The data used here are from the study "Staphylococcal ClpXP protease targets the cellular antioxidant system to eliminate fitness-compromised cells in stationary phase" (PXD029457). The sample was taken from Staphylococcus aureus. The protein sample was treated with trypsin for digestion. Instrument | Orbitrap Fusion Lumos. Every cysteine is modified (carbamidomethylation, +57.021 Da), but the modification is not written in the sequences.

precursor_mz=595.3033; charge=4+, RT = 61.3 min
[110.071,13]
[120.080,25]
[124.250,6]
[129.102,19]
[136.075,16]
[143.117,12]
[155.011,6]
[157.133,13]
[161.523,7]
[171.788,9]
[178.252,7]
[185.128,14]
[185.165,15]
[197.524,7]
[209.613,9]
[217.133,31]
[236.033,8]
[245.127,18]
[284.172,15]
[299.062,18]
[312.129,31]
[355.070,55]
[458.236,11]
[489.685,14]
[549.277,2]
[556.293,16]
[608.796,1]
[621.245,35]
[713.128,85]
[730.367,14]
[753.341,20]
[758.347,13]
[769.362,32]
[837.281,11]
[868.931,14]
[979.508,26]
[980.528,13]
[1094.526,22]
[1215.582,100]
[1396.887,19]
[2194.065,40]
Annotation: 284.172 (y2) | 769.362 (y6) | 979.508 (y8) | 1094.526 (y9) | 868.931 (y14++) | 2194.065 (y18) | 549.277 (y18++++) | 185.128 (b2) | 129.102 (y1-H2O) | 753.341 (y12-NH3++) | 157.133 (a2) | 110.071 (Imm-H) | 120.080 (Imm-F) | 136.075 (Imm-Y)
Likeliest peptide: LAPFNVTLQHYDPINQQDHK
Confidence: 0.90
Modifications: none
Chemical formula: C107H160N30O32
Calculated monoisotopic mass: 2377.1815 Da
Bonds covered: 6 of 19
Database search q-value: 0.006
Observed mass: 2377.184 Da